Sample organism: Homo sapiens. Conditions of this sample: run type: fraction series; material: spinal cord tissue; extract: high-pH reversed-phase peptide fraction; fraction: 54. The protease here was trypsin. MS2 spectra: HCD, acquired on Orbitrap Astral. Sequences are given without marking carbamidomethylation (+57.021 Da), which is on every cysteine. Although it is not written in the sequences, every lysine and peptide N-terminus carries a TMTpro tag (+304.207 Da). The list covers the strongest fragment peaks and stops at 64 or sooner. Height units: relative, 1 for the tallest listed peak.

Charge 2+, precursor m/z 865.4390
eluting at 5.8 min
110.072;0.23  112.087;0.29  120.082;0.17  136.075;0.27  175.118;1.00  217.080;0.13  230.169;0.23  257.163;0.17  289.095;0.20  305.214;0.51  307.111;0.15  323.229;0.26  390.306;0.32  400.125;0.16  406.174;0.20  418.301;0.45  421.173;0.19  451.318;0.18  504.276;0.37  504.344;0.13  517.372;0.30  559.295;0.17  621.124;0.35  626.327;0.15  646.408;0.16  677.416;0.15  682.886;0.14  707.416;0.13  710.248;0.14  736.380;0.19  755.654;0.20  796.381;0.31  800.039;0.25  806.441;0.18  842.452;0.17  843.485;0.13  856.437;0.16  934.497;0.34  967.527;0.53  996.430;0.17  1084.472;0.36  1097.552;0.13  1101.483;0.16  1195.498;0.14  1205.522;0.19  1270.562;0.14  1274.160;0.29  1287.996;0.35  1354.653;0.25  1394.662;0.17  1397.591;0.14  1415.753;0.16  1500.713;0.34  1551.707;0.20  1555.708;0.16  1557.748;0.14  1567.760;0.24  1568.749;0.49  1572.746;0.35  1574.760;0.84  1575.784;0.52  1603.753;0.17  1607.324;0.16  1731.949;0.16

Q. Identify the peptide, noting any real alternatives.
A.
- LVECQYELTDR [99%]

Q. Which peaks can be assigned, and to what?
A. 175.118 (y1 +R) | 504.276 (y4 +LTD) | 796.381 (y6 +YE) | 1084.472 (y8 +CQ) | 418.301 (b1 +L) | 646.408 (b3 +VE) | 806.441 (b4 +C) | 934.497 (b5 +Q) | 1097.552 (b6 +Y) | 1195.498 (y9-H2O) | 390.306 (a1) | 856.437 (precursor-H2O^2+) | 421.173 (QYE internal) | 112.087 (immonium R-NH3) | 136.075 (immonium Y) | 305.214 (cleaved tag)

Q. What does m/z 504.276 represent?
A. The peak at m/z 504.276 comes from y4, that is, the last 4 residues (LTDR), charge 1+.

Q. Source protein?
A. ARF GTPase-activating protein GIT1 (GIT1, Q9Y2X7), residues 219 to 229.

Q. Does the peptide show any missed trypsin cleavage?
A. No missed sites.